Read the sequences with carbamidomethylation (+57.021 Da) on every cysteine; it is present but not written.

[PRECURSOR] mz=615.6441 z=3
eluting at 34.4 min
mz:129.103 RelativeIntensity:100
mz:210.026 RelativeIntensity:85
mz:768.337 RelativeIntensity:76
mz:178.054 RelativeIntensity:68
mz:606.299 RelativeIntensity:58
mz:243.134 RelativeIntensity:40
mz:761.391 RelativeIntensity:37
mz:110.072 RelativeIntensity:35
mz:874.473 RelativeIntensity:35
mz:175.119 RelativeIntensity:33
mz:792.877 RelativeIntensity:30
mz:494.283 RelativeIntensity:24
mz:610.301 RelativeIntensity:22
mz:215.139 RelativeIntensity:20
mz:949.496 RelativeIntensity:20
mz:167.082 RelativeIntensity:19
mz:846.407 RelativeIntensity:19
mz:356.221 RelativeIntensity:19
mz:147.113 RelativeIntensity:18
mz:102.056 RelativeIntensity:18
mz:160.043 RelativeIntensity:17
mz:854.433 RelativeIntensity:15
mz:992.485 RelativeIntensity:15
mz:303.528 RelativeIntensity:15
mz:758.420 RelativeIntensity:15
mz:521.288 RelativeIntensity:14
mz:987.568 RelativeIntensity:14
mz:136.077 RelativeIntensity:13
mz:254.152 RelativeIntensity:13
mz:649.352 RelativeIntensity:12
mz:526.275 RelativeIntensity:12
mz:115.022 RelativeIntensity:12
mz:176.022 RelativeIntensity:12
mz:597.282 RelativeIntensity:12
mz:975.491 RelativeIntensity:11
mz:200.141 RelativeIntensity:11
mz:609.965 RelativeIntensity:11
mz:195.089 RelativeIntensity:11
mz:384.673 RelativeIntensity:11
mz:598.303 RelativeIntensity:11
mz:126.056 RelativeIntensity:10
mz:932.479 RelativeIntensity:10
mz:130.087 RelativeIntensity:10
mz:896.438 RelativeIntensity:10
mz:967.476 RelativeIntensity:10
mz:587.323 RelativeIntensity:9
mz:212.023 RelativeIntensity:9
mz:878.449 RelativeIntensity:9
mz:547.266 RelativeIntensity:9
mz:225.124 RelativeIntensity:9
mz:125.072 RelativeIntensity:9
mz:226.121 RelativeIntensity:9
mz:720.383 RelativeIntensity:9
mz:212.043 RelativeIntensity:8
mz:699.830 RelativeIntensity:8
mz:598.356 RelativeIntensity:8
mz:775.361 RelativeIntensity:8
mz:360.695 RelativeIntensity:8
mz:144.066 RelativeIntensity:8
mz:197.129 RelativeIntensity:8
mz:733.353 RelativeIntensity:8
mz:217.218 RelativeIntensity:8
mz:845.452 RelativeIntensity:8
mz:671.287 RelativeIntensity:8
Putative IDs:
* HGINVQASAAKPYSMDR, probability 0.99
Chemical formula: C78H125N25O25S
Order taken from the database: I3-V5, S8-A9, Y13-D16
Fragment assignments: 110.072 (immonium H), 136.077 (immonium Y), 175.119 (y1), 195.089 (b2), 360.695 (b7(2+)), 384.673 (y6(2+)), 521.288 (b5), 609.965 (precursor-NH3(3+)), 610.301 (precursor-NH3(3+) M+1), 649.352 (b6), 671.287 (y5), 720.383 (b7), 768.337 (y6), 854.433 (y16(2+)), 878.449 (b9), 896.438 (y7), 932.479 (b10-NH3), 949.496 (b10), 967.476 (y8)

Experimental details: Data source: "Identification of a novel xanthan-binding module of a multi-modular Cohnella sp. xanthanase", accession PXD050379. The sample derives from Cohnella sp. The sample: strain: 56 VKM B-36720; genome: JAZDQE000000000; material: culture supernatant (secretome); extract: in-gel tryptic digest. Peptides were generated by digestion with trypsin. Instrument: Q Exactive HF (fragmentation by HCD).